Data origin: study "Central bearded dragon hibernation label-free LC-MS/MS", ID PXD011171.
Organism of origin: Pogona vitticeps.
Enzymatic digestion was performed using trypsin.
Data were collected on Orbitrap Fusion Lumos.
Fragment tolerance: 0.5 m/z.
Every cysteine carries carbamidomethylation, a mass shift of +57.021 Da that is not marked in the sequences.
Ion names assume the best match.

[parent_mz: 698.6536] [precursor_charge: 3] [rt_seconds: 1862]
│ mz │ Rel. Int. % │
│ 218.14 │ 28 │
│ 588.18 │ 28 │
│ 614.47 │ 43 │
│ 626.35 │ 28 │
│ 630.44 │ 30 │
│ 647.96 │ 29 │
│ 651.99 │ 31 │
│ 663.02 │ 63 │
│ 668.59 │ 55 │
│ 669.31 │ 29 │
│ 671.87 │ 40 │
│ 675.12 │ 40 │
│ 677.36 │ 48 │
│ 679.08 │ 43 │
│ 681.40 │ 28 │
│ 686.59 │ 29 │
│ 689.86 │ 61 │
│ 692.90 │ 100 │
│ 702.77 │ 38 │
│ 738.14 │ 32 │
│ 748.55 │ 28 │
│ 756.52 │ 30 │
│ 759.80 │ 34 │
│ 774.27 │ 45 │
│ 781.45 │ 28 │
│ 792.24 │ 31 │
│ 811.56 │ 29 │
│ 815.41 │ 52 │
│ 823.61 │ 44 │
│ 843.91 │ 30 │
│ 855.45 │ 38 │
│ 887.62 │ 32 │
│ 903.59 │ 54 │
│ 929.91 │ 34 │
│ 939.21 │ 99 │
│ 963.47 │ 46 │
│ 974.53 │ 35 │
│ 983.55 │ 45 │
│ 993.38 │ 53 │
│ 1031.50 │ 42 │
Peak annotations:
218.14,y2+ +AK
663.02,y7+
963.47,y10+ +DGK
811.56,y16++
983.55,y20++
774.27,b8+
588.18,b18+++
939.21,b19++ +D
626.35,b19+++
974.53,b20++ +A
692.90,precursor-H2O+++
First choice: KGTGEVSDEEVDGKTDGGDAK (confidence 90%)
PTMs: none
Precursor mass error: -0.3 ppm
Share of listed intensity explained: 33%
Taxon: Pogona vitticeps
Measured neutral mass: 2092.939 Da
Order not fixed by the main ion series: G2-E5, V6-D8, E9-V11, D12-K14, T15-G18